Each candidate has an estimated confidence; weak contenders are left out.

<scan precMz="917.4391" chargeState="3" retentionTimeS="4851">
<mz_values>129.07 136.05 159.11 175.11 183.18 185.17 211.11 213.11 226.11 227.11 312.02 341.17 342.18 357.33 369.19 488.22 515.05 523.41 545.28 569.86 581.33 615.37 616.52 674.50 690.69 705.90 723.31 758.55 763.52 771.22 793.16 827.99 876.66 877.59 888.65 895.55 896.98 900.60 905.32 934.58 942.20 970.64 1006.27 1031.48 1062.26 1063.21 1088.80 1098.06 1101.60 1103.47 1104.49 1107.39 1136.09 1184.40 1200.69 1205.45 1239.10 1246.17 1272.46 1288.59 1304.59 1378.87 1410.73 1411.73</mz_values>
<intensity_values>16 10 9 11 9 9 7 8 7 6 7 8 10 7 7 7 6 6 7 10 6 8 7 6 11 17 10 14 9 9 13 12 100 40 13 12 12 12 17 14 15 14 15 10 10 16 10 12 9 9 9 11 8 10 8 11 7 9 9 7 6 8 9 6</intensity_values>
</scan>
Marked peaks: y1 = 175.11; y10 = 1200.69; y12 = 1410.73; y12++ = 705.90; y14++ = 827.99; y15++ = 876.66; y16++ = 942.20; y17++ = 970.64; y19++ = 1063.21; b23++ = 1288.59; b6-NH3 = 723.31; y18++ or b18-H2O++ = 1006.27; immonium Y = 136.05; y12 isotope = 1411.73
Shortlist:
1. FNSYNNAGMPPFPIIIHDEPSYAR (90%)
Modified residues: none
Molecular formula: C126H180N32O36S
Intensity explained: 33%
Bonds covered: 8 of 23
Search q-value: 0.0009
Protein match: Inactive tyrosine-protein kinase PEAK1 (Peak1, Q69Z38)
Position in protein: 592-615
Measured neutral mass: 2749.295 Da
Stretches of unproven order: F1-N5, N6-A7, P11-F12, P13-I14, I15-A23

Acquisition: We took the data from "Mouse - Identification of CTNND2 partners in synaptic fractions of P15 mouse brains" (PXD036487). The sample comes from Mus musculus. The sample: strain: Swiss; material: brain synaptic membrane fraction; time: postnatal day 15. The digest was prepared with trypsin. Spectra from Orbitrap Fusion, fragmentation method HCD. Expect fragment mass errors of up to 0.5 m/z.